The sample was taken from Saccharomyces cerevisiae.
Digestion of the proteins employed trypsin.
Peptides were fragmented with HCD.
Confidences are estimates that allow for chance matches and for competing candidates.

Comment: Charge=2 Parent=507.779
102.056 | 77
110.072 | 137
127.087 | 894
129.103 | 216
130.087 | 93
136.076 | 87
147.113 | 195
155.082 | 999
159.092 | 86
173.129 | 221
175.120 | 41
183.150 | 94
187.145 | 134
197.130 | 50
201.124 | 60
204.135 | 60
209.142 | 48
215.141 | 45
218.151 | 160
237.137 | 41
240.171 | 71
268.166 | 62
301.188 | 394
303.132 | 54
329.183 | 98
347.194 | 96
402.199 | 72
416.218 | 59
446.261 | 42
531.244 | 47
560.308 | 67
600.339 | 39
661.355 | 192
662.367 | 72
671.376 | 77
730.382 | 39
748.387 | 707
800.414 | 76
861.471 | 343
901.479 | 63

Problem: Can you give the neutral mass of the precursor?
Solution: 1013.543 Da, calculated as (m/z − 1.00728) × 2.

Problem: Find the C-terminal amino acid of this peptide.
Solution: It is lysine (K).

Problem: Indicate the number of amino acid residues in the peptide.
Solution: The peptide is 10 residues long.

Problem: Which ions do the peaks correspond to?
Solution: y1 at 147.11, y2 at 204.14, y3 at 301.19, y4 at 416.22, y6 at 600.34, y7 at 671.38, y8 at 800.41, y9 at 901.48, b2 at 215.14, y1-H2O at 129.10, y1-NH3 at 130.09, b2-H2O at 197.13, a2 at 187.15, imm(E) at 102.06

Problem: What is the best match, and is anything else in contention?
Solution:
* ITEAALDPGK (firm)

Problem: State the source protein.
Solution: Mitochondrial Rho GTPase 1 (GEM1, P39722), residues 605 to 614.

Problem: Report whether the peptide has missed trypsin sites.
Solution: No.

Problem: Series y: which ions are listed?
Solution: y1, y2, y3, y4, y6, y7, y8 and y9.

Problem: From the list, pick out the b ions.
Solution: b2.